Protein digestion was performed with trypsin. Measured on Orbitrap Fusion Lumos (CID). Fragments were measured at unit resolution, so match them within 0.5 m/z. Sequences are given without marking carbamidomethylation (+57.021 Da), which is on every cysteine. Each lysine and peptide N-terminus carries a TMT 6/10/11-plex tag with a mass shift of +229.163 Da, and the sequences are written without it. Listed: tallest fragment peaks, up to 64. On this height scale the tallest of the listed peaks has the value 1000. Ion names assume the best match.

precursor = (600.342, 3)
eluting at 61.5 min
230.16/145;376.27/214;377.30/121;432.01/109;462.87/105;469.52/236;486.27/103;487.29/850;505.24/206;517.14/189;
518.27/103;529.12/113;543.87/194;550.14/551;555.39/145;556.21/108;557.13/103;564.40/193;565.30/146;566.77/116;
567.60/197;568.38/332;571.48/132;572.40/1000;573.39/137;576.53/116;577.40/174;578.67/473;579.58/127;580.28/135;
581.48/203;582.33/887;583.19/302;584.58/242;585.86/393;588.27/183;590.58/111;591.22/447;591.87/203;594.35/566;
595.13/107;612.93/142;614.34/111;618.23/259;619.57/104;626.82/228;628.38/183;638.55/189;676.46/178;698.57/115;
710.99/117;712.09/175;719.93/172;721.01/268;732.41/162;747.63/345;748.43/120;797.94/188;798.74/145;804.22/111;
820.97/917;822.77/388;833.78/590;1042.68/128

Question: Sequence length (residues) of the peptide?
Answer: Residues: 14.

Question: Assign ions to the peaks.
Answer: 555.39 -> b3-NH3; 572.40 -> b3; 573.39 -> b3 isotope; 582.33 -> b9-H2O++; 591.22 -> b9++; 594.35 -> p-H2O+++; 614.34 -> y11++; 626.82 -> b10++; 676.46 -> b11++; 719.93 -> b12++; 732.41 -> y6

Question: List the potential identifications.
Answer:
#1 SRVPPTVTNAVSWR (prob. 99%)

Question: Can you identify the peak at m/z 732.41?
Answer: m/z 732.41 is labelled y6, which refers to the last 6 residues (NAVSWR), charge 1+.

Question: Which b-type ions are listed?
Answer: b3, b9, b10, b11 and b12.

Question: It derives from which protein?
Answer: AP-1 complex subunit mu-2 (AP1M2, Q9Y6Q5), residues 147 to 160.

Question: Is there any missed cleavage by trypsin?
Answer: 1, located after R2.